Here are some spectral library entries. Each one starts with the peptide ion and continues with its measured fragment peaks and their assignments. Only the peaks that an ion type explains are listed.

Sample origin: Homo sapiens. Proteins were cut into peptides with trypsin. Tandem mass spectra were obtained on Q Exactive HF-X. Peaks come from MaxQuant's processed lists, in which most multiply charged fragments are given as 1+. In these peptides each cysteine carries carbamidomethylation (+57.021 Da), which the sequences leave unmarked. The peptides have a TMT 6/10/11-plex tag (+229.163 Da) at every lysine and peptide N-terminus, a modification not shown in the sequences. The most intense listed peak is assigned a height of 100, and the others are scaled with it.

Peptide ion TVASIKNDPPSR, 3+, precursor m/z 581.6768
112.087/3 "imm R-17";157.109/1 "y1-18"
158.093/4 "y1-17";175.119/16 "y1"
230.171/74 "intact tag";262.152/1 "y2"
303.224/3 "a1";331.219/8 "b1"
342.178/5 "y3-17";359.203/2 "y3"
371.227/1 "int VASI";402.292/1 "a2"
430.288/5 "b2";438.247/6 "y4-18"
439.231/8 "y4-17";456.258/100 "y4"
473.330/4 "a3";501.325/5 "b3"
587.336/2 "int KND";588.356/6 "b4"
701.438/3 "b5";741.448/3 "b10^2"
1058.701/4 "b6";1172.742/4 "b7"
Certainty: confident

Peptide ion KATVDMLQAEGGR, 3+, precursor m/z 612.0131
101.071/13 "imm Q";102.055/5 "imm E"
104.053/5 "imm M";112.087/9 "imm R-17"
155.082/3 "int AT-18";157.109/3 "y1-18"
158.093/21 "y1-17";172.108/4 "int QA-28"
173.092/4 "int AT";175.119/28 "y1"
200.103/3 "int QA";201.087/2 "int AE"
215.114/8 "y2-17";230.171/53 "intact tag"
232.141/3 "y2";242.151/6 "int LQ"
272.136/12 "y3-17";289.163/45 "y3"
329.146/2 "int QAE";401.180/4 "y4-17"
418.205/8 "y4";429.794/6 "b4^2"
472.216/4 "y5-17";487.309/100 "b5^2"
489.243/22 "y5";559.435/24 "a1"
587.430/19 "b1";599.292/3 "y6-18"
600.273/10 "y6-17";606.344/5 "parent-17^3"
617.302/20 "y6";630.472/19 "a2"
658.466/18 "b2";730.386/13 "y7"
731.520/27 "a3";741.503/4 "b3-18"
759.514/42 "b3";861.426/19 "y8"
955.600/2 "b5-18";973.611/7 "b5"
976.453/7 "y9";1076.656/5 "a6"
1104.651/82 "b6";1217.735/35 "b7"
1416.838/4 "b9"
Certainty: confident

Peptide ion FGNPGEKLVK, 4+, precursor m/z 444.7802
102.055/7 "imm E";120.081/3 "imm F"
155.082/10 "int PG";230.171/100 "intact tag"
284.125/8 "int PGE";349.244/9 "a1"
359.250/2 "y1-17";376.276/73 "y1"
406.266/4 "a2";434.261/36 "b2"
471.350/3 "int KL";475.345/44 "y2"
487.309/8 "int EK";520.309/30 "a3"
526.320/4 "int GEK-18";544.330/15 "int GEK"
548.304/86 "b3";588.429/18 "y3"
600.393/2 "int EKL";641.383/22 "int PGEK"
657.414/2 "int GEKL";685.352/17 "b5-17"
702.378/5 "b5";814.394/2 "b6-17"
831.420/3 "b6";945.688/36 "y4"
1056.720/11 "y5-18";1074.731/33 "y5"
1113.741/9 "y6-18";1131.752/45 "y6"
1160.685/10 "a7";1171.653/7 "b7-17"
1188.680/21 "b7";1210.794/2 "y7-18"
1228.805/10 "y7";1273.770/3 "a8"
1301.764/1 "b8"
Certainty: confident